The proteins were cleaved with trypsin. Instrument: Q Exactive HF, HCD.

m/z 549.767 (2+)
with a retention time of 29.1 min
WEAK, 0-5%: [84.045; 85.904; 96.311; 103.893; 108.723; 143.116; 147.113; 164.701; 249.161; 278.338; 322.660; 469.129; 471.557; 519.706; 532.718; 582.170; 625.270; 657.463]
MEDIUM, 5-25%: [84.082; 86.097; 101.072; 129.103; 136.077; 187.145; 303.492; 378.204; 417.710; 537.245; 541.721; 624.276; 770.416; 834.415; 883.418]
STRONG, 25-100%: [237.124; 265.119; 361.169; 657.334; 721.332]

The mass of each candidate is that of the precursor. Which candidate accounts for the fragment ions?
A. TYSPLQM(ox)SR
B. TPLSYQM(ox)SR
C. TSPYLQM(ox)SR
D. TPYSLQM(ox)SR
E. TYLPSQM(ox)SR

Best fit: E
For the b and y ions, the match counts are 4 for A, 1 for B, 1 for C, 1 for D and 8 for E.

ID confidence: confident
Annotated peaks:
mz,ion
84.045,imm. Q-NH3
86.097,imm. L/I
101.072,imm. Q
136.077,imm. Y
237.124,a2
265.119,b2
361.169,y6++
378.204,b3
417.710,y7++
537.245,y4
624.276,y5
657.334,y6-CH4SO
721.332,y6
770.416,y7-CH4SO
834.415,y7